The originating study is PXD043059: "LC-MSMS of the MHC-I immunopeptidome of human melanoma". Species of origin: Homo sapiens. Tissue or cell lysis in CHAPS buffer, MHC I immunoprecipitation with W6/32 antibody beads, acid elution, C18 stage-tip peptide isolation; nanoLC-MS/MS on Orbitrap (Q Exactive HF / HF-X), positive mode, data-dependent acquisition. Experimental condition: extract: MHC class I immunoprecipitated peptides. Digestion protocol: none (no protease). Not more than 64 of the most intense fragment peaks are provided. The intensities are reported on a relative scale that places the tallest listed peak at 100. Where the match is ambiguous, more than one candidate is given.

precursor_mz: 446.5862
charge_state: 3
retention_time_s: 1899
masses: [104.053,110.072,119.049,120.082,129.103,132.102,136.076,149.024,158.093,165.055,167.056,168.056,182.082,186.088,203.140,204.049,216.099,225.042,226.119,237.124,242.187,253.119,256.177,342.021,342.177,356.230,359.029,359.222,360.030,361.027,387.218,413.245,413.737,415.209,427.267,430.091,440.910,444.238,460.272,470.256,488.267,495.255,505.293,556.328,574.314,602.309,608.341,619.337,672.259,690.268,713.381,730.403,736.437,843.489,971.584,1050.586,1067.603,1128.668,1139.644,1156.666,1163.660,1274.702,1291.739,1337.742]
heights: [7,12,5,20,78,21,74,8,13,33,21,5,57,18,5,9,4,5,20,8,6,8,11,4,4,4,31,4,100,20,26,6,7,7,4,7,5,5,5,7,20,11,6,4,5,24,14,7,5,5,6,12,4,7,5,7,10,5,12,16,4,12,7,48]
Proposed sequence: RVMTNKLKNAY
Certainty: near certain
Lower-ranked matches: none close
Mods: none; Chemical formula: C58H100N18O16S; Calculated mass: 1336.7285 Da; Intensity explained: 44%; Bonds covered: 9 of 10; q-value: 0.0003; Stretches of unproven order: R1-V2
Marked peaks: immonium M (104.053), immonium Y (136.076), y1 (182.082), y2 (253.119), b2 (256.177), int. NKL (356.230), a3 (359.222), b3 (387.218), b7-18^2 (413.245), b7-17^2 (413.737), int. LKNA (427.267), prec-17^3 (440.910), a4 (460.272), b4-18 (470.256), b4 (488.267), y4 (495.255), a5 (574.314), b5 (602.309), y5 (608.341), b6-17 (713.381), b6 (730.403), y6 (736.437), b7 (843.489), b8 (971.584), a10 (1128.668), b10-17 (1139.644), b10 (1156.666), prec (1337.742)